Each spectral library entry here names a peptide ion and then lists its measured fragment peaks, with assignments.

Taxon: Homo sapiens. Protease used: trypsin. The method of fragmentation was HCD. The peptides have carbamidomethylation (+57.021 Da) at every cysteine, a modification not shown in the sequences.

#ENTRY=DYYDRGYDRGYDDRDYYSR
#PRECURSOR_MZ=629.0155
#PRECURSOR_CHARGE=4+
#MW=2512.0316
m/z,height,ion
110.072,7,
112.087,11,Imm-R-NH3
115.087,9,
120.081,9,
129.102,11,
136.076,100,Imm-Y
158.092,12,y1-NH3+
169.133,10,
175.119,31,y1+
245.124,6,y2-NH3+
251.102,65,a2+
255.108,8,
262.151,10,y2+
279.097,10,b2+
338.182,7,
365.179,9,
381.218,10,
425.214,14,y3+
430.205,40,y6++
437.250,8,
487.719,100,y7++
489.969,10,
490.220,14,
492.219,21,internal YDRG
503.257,10,
588.277,21,y4+
600.259,13,y18++++
600.508,17,y18++++ isotope
600.759,15,y18++++ 2nd isotope
655.274,9,y10++
664.378,20,
703.304,15,y5+
712.795,18,b11++
713.294,22,b5+
729.351,54,
734.312,10,
739.978,12,
770.309,39,b6+
828.305,7,
1048.398,7,b8+
$$$$
Probability correct: 99%

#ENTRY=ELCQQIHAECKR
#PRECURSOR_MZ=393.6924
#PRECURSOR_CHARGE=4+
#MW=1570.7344
m/z,height,ion
110.072,73,Imm-H
129.066,27,
129.102,44,
133.043,65,Imm-C(cam)
136.076,27,
173.128,47,
175.119,61,y1+
178.063,30,
195.088,52,
197.128,100,
215.139,29,a2+
225.123,17,b2-H2O+
232.126,20,y3++
274.188,18,
301.128,17,
328.195,28,
332.165,24,y5++
360.852,26,
379.179,17,
384.529,31,
384.859,52,
400.695,67,y6++
401.861,34,
432.526,21,
438.204,22,
440.759,42,
443.877,36,y10+++
457.237,22,y7++
463.245,23,y3+
489.748,35,
490.236,18,
512.756,38,y8-NH3++
538.257,17,
559.322,18,
570.332,20,
576.783,56,y9-NH3++
592.360,42,
653.288,36,
663.325,53,y5+
673.370,21,
$$$$
Probability correct: 99%

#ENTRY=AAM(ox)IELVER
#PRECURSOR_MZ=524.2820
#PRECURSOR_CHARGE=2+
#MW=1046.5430
m/z,height,ion
115.087,15,a2+
120.048,9,
120.082,4,
138.056,7,
143.082,18,b2+
148.043,6,
155.082,3,
169.134,5,
175.120,19,y1+
202.054,4,
219.081,10,internal AM(ox)
226.120,6,b3-CH4SO+
233.133,24,internal M(ox)I-CO
261.128,7,internal M(ox)I
287.136,4,y2-NH3+
290.118,34,b3+
304.163,16,y2+
356.222,3,internal IEL
359.207,3,
375.207,3,
384.717,4,
390.170,5,internal M(ox)IE
403.234,22,y3+
412.239,3,
421.244,25,y7-CH4SO++
444.734,4,y7-NH3++
453.244,12,y7++
456.764,8,
468.246,4,b5-CH4SO+
492.282,30,parent-CH4SO++
495.833,4,
516.317,47,y4+
627.348,10,y5-H2O+
645.359,100,y5+
717.406,9,
758.444,99,y6+
768.430,12,
777.385,4,
841.481,21,y7-CH4SO+
905.479,18,y7+
$$$$
Probability correct: 99%

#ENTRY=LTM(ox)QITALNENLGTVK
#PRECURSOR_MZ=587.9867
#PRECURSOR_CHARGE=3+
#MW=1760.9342
m/z,height,ion
101.071,18,Imm-Q
102.055,26,Imm-E
110.072,29,
120.081,77,
129.103,49,y1-H2O+
130.087,28,y1-NH3+
136.076,48,
147.113,51,y1+
157.134,30,
165.069,18,
173.129,100,
175.119,50,
183.112,18,
185.128,22,
187.145,27,a2+
199.180,9,
201.123,37,
215.139,22,b2+
226.082,21,
228.134,21,
244.093,26,
246.181,15,y2+
276.100,32,
288.165,22,
304.161,17,
316.150,23,
343.680,29,
377.149,22,internal TM(ox)Q
386.240,14,y4-H2O+
404.250,32,y4+
490.232,37,b4+
517.333,18,y5+
619.282,15,
631.375,23,y6+
676.305,54,
760.410,17,
789.382,26,
860.423,29,
874.461,43,y8+
975.454,34,
$$$$
Probability correct: 99%

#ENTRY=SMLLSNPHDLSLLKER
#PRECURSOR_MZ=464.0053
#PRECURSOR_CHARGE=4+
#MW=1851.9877
m/z,height,ion
110.072,9,Imm-H
143.082,100,
175.120,13,y1+
191.085,60,a2+
199.181,40,internal LL-CO
201.124,69,internal LS
202.083,7,internal SN
217.138,8,
219.080,26,b2+
227.176,11,internal LL
229.119,22,internal DL
235.119,18,internal PH
304.163,8,y2+
350.147,8,internal PHD
388.256,8,
403.231,14,y10+++
432.258,16,y3+
470.256,7,y12+++
470.592,8,y12+++ isotope
501.342,14,
507.954,10,y13+++
508.288,10,y13+++ isotope
545.341,15,y4+
555.819,39,y9++
560.811,11,
595.839,7,
600.409,23,
604.345,88,y10++
658.427,7,y5+
661.366,11,y11++
696.370,8,y12-NH3++
699.478,42,
704.882,54,y12++
705.383,58,y12++ isotope
745.457,16,y6+
761.423,20,y13++
858.540,16,y7+
973.569,31,y8+
1110.631,9,y9+
1207.680,6,y10+
$$$$
Probability correct: 99%